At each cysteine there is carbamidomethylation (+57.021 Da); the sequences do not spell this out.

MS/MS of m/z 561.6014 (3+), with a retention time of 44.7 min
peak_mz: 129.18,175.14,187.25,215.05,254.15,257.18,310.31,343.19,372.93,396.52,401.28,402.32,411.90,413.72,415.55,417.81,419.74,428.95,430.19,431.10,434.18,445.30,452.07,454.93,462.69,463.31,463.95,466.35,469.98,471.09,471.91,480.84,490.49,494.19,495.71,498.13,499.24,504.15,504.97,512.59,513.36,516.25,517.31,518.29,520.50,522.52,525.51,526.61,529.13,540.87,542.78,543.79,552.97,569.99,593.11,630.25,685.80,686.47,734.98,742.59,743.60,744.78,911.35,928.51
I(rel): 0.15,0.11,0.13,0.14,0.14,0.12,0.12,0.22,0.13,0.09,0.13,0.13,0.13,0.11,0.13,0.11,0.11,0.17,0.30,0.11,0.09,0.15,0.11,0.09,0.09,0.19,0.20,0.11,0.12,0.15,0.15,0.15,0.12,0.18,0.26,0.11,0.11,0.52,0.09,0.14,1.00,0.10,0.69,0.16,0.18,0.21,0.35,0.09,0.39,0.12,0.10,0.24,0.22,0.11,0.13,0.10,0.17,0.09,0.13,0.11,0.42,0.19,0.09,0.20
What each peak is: 175.14 y1 +R, 343.19 y3 +PA, 430.19 y4 +S, 517.31 y5 +S, 630.25 y6 +L, 372.93 y7^2 +N, 911.35 y8 +S[+79.9663], 513.36 y9^2 +D, 734.98 y13^2, 215.05 b2 +VD, 499.24 y5-H2O, 743.60 y14-H3PO4^2, 529.13 prec-H3PO4^3, 431.10 y4 iso1, 518.29 y5 iso1
Putative peptide: VDGEKKDS[+79.9663]NLSSPAR
Estimated probability: 95%
Formula: C65H112N21O29P
Calculated mass: 1681.7672 Da
Explained intensity: 36%
Species: Saccharomyces cerevisiae
Neutral mass: 1681.782 Da
Order not shown by the fragments: V1-D2, G3-K6, P13-A14

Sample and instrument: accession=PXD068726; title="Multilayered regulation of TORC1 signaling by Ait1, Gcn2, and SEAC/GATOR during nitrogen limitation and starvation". Sample: Saccharomyces cerevisiae. The protease here was trypsin. Instrument: Orbitrap Fusion Lumos. Low-resolution MS/MS; allow 0.5 m/z on fragment masses.